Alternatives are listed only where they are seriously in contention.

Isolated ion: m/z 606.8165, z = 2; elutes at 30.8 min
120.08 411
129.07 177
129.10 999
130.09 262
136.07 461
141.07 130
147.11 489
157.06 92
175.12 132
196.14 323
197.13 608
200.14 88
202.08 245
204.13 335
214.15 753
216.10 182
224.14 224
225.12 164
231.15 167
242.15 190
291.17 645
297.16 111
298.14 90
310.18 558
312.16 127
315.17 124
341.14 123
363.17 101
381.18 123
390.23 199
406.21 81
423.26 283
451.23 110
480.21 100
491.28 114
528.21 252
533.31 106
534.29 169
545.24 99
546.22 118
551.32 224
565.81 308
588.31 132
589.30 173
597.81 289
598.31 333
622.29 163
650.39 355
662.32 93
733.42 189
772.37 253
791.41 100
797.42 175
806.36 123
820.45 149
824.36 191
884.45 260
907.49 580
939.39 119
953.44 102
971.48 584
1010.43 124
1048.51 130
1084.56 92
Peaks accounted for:
y(1): 147.11
y(2): 310.18
y(3): 423.26
y(4): 551.32
y(5): 650.39
y(6): 797.42
y(7): 884.45
y(8): 971.48
y(9): 1084.56
b(2): 242.15
b(6): 662.32
y(1)-H2O: 129.10
y(1)-NH3: 130.09
y(4)-H2O: 533.31
y(4)-NH3: 534.29
y(6)-CH4SO: 733.42
y(7)-CH4SO: 820.45
y(8)-CH4SO: 907.49
b(2)-H2O: 224.14
b(2)-NH3: 225.12
b(3)-NH3: 312.16
b(5)-H2O: 545.24
b(5)-NH3: 546.22
b(6)-CH4SO: 598.31
b(7)-H2O: 772.37
b(9)-H2O: 1048.51
a(2): 214.15
precursor-H2O++: 597.81
imm Y: 136.07
Leading candidate: QLSSM(+15.99)VQLYK (99%)
Modifications: oxidation on M5
Molecular formula: C53H89N13O17S
Precursor error: -2.9 ppm
Explained intensity: 57%
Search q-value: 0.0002
Protein: RND efflux system, outer membrane lipoprotein, NodT family (Fjoh_0908, A5FLI3)
Residues: 438-447
Organism: Flavobacterium johnsoniae
Measured neutral mass: 1211.618 Da
Order taken from the database: none

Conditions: Sample origin: Flavobacterium johnsoniae UW101. Conditions of this sample: strain: UW101; extract: SDS-PAGE gel bands, trypsin digest. The enzyme used for digestion was trypsin. MS instrument: Orbitrap Fusion Lumos.